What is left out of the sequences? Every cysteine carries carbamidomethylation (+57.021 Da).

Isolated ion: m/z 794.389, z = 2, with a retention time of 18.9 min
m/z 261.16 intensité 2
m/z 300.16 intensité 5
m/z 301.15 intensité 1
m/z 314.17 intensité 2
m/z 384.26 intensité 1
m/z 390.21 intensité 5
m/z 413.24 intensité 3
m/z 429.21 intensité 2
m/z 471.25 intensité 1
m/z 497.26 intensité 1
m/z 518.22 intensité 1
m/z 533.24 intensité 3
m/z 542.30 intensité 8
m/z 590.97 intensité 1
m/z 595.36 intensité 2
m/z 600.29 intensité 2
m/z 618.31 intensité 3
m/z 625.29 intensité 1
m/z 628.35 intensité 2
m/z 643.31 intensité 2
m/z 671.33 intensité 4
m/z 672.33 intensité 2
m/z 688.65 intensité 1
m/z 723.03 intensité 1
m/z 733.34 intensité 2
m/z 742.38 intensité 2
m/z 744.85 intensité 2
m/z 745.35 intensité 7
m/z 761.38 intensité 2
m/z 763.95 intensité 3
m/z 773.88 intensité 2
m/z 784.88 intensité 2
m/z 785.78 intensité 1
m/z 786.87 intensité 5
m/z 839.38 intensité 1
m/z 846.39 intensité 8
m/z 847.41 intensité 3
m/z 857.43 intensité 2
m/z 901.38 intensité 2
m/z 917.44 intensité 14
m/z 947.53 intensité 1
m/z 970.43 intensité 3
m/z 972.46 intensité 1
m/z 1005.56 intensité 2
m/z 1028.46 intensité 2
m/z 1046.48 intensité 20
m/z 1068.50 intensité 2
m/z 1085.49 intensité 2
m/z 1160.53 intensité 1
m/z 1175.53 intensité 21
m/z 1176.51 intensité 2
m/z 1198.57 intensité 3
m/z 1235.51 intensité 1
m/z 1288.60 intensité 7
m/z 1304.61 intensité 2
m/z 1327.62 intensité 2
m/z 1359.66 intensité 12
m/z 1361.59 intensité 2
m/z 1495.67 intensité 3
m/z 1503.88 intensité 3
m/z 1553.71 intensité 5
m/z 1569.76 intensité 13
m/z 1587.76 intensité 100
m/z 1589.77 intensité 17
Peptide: VQ(+0.98)ALEEANNDLENK
Reliability: very likely
PTMs: deamidation on Q2; Formula: C65H106N18O28; Explained intensity: 65%; Cleavages seen: 11 of 13; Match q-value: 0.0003; From protein: Keratin, type I cytoskeletal 9 (KRT9, P35527); Stretches of unproven order: N13-K14
Identified fragments:
- 261.16: y2+
- 300.16: b3+
- 314.17: internal-Q(+0.98)AL
- 390.21: y3+
- 413.24: b4+
- 600.29: y5-H2O+
- 618.31: y5+
- 671.33: b6+
- 742.38: b7+
- 744.85: y13++
- 839.38: b8-NH3+
- 846.39: y7+
- 917.44: y8+
- 970.43: b9+
- 1028.46: y9-H2O+
- 1046.48: y9+
- 1085.49: b10+
- 1175.53: y10+
- 1198.57: b11+
- 1288.60: y11+
- 1327.62: b12+
- 1359.66: y12+
- 1587.76: p+

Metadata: Organism: Phytophthora nicotianae. Sample conditions: material: zoospore flagella membrane fraction; time: zoospore stage; medium: V8 liquid medium, then 2% water agar for 7 days, zoospores released in water; extract: membrane-enriched (Mem-PER), SDS-PAGE gel band in-gel tryptic digest. The digesting enzyme was trypsin. The mass spectrometer was timsTOF Pro.